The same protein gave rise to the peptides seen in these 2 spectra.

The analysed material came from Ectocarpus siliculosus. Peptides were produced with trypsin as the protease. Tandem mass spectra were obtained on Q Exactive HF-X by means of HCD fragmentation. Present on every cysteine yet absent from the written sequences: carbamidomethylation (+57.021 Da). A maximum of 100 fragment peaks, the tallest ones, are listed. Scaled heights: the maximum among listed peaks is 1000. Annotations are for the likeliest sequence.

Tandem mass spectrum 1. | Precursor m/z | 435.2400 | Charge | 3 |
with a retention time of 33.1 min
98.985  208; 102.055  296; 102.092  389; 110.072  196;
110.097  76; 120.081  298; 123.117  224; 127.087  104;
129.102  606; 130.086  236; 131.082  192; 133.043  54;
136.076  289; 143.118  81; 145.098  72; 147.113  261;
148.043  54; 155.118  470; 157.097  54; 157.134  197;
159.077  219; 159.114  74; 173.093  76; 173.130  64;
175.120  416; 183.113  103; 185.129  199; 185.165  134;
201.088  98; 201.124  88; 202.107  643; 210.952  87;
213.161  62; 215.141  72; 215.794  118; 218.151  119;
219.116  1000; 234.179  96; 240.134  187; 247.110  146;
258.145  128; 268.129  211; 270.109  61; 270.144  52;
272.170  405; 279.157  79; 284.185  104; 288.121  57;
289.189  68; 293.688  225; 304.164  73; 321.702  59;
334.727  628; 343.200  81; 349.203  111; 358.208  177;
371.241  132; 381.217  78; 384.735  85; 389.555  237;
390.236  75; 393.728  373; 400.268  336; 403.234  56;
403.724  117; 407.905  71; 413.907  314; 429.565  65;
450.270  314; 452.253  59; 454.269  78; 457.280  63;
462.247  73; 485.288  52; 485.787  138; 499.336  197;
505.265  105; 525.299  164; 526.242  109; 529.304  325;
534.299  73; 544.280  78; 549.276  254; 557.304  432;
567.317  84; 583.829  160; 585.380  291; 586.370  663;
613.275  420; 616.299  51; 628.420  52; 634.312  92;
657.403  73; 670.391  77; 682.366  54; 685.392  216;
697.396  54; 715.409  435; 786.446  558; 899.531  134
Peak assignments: 175.12 (y1+) | 272.17 (y2+) | 400.27 (y3+) | 499.34 (y4+) | 586.37 (y5+) | 293.69 (y5++) | 715.41 (y6+) | 358.21 (y6++) | 786.45 (y7+) | 393.73 (y7++) | 899.53 (y8+) | 450.27 (y8++) | 485.79 (y9++) | 529.30 (y10++) | 247.11 (b2+) | 697.40 (y6-H2O+) | 349.20 (y6-H2O++) | 183.11 (b2-CH4SO+) | 270.14 (b3-CH4SO+) | 454.27 (b5-CH4SO+) | 219.12 (a2+) | 413.91 (prec-CH4SO+++) | 429.57 (prec-NH3+++) | 240.13 (internal VSA-H2O) | 258.15 (internal VSA) | 270.11 (internal AES-H2O) | 288.12 (internal AES) | 343.20 (internal SALA) | 102.06 (immonium E)
ID: M[Oxidation]VSALAESVKPR - very strong, 99%

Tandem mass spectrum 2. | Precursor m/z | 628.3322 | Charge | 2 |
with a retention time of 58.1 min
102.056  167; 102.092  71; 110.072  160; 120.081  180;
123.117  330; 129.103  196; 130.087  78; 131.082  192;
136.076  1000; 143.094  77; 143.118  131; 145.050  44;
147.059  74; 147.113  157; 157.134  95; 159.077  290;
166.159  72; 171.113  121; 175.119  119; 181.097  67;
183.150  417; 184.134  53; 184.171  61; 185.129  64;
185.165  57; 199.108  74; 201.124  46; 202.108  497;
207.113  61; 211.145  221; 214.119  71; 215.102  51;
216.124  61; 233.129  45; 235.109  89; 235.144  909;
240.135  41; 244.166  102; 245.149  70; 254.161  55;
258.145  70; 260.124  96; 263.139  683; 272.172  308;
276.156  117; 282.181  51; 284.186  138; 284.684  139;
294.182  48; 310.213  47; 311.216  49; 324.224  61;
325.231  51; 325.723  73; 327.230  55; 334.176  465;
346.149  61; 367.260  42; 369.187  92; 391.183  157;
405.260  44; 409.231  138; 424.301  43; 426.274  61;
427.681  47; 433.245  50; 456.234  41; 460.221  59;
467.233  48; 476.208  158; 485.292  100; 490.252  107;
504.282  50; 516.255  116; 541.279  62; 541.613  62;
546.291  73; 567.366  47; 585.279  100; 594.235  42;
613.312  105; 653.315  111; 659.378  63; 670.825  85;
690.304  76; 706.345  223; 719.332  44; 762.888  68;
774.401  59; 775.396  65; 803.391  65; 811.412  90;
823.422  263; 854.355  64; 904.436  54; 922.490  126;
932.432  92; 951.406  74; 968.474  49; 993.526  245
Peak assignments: 147.11 (y1+) | 276.16 (y2+) | 391.18 (y3+) | 490.25 (y4+) | 653.32 (y5+) | 823.42 (y7+) | 922.49 (y8+) | 993.53 (y9+) | 263.14 (b2+) | 334.18 (b3+) | 433.25 (b4+) | 129.10 (y1-H2O+) | 130.09 (y1-NH3+) | 258.15 (y2-H2O+) | 235.14 (a2+) | 102.06 (immonium E) | 136.08 (immonium Y)
ID: VYAVGLYVDEK - very strong, 99%

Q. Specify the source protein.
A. Chalcone Isomerase (CHI, D7FP06).

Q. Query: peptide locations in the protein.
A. VYAVGLYVDEK (73-83), MVSALAESVKPR (132-143).

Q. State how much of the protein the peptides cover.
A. 23 of its 232 residues (10%).